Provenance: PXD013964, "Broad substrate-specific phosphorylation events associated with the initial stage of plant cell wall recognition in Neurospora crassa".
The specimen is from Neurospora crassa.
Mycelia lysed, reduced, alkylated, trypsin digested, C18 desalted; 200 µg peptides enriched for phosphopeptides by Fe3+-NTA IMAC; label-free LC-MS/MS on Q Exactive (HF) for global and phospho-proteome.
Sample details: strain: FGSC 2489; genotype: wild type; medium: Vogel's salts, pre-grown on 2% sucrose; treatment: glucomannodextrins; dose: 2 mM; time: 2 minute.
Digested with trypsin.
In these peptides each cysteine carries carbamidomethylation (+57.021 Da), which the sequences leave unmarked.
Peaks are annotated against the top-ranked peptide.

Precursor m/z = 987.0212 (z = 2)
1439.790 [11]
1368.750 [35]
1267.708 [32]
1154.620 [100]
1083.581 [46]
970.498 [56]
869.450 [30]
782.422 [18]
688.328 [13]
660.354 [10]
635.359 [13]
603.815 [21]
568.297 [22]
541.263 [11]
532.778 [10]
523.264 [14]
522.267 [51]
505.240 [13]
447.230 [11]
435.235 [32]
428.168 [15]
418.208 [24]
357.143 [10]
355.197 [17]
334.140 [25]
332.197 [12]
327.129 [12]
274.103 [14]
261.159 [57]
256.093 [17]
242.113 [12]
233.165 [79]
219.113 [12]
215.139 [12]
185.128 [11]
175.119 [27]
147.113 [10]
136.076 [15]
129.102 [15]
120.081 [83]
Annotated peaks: y1 +R (175.119) | y3 +PY (435.235) | y4 +S (522.267) | y6 +FI (782.422) | y7 +S (869.450) | y8 +T (970.498) | y9 +L (1083.581) | y10 +A (1154.620) | y11 +I (1267.708) | y12 +T (1368.750) | y13 +A (1439.790) | b2 +LF (261.159) | b3 +A (332.197) | y3-NH3 (418.208) | y4-NH3 (505.240) | b7-H2O (688.328) | a2 (233.165) | internal IA (185.128) | internal TI (215.139) | internal FA (219.113) | internal ADS-H2O (256.093) | internal ADS (274.103) | internal FAD (334.140) | imm. F (120.081) | imm. Y (136.076)
Possible identities:
- LFADSATIALTSFISPYR | 0.99
Modified residues: none
Calculated mass: 1972.0306 Da
Precursor mass error: -1.4 ppm
Precursor neutral mass: 1972.028 Da